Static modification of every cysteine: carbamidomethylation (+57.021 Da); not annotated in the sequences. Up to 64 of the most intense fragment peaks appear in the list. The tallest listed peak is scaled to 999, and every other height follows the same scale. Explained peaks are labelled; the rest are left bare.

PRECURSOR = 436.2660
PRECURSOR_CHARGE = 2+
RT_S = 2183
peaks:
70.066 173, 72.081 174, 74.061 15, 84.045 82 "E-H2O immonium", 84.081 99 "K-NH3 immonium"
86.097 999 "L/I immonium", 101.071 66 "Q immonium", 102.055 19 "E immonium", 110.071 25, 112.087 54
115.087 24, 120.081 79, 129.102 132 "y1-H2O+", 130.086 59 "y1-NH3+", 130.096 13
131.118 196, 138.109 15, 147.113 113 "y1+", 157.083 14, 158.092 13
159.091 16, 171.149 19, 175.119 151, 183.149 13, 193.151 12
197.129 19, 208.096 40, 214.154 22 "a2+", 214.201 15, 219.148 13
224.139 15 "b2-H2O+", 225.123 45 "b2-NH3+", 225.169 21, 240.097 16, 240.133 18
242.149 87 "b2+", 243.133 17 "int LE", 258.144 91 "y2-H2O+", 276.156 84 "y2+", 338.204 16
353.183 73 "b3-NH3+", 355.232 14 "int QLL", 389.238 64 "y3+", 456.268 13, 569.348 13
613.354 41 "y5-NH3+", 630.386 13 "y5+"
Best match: IQQLLEK
Match confidence: uncertain, 50%
Lower-ranked matches: LQQLLEK (uncertain, 50%)
Mass alone cannot separate the I and L versions.

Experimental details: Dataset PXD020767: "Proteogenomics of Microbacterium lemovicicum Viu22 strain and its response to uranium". The biological source of the sample is Microbacterium sp. LEw-1055. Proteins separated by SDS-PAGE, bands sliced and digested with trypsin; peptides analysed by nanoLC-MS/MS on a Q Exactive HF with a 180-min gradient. The protease used was trypsin. Spectra were acquired on Q Exactive HF.